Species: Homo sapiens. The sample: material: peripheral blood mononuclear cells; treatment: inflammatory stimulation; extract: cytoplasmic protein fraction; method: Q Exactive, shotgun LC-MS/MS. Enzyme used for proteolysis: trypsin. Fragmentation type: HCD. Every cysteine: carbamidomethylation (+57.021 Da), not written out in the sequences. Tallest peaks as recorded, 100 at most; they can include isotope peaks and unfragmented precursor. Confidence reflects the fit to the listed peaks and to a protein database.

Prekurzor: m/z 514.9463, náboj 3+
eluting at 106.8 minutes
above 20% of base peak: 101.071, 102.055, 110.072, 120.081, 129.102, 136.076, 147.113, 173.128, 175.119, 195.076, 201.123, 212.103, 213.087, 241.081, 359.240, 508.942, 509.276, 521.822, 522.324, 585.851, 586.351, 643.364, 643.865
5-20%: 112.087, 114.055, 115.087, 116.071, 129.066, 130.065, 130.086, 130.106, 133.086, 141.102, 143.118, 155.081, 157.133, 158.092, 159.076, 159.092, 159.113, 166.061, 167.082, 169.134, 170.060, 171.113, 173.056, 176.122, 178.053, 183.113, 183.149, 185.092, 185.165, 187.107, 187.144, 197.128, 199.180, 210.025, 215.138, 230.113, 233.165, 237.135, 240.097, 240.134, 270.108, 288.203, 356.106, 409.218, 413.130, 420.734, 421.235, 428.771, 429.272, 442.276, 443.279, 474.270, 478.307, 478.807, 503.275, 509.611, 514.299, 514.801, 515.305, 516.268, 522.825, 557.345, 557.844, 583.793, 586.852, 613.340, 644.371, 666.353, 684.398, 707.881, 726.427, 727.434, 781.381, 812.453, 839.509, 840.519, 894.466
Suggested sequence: QEN(deam)GASVILRDIAR
Posterior probability: 0.99
Modifications: deamidation on N3
Intensity explained: 46%
Bonds covered: 10 of 13
Organism: Homo sapiens
Measured neutral mass: 1541.817 Da
Identified fragments: a1 101.071, imm(E) 102.055, imm(R-NH3) 112.087, y1-NH3 158.092, y1 175.119, y1 iso1 176.122, a2 230.113, b2-H2O 240.097, b2-NH3 241.081, b3-NH3 356.106, y3 359.240, b4-NH3 413.130, y7^2+ 428.771, y7^2+ iso1 429.272, y4 474.270, y8^2+ 478.307, y8^2+ iso1 478.807, precursor-H2O^3+ 508.942, precursor-H2O^3+ iso1 509.276, precursor-H2O^3+ iso2 509.611, y9^2+ 521.822, y9^2+ iso1 522.324, y9^2+ iso2 522.825, y10^2+ 557.345, y10^2+ iso1 557.844, b11-H2O^2+ 583.793, y11^2+ 585.851, y11^2+ iso1 586.351, y11^2+ iso2 586.852, y5-NH3 613.340, y12^2+ 643.364, y12^2+ iso1 643.865, y12^2+ iso2 644.371, y13^2+ 707.881, y6-NH3 726.427, y6-NH3 iso1 727.434, y7-NH3 839.509, y7-NH3 iso1 840.519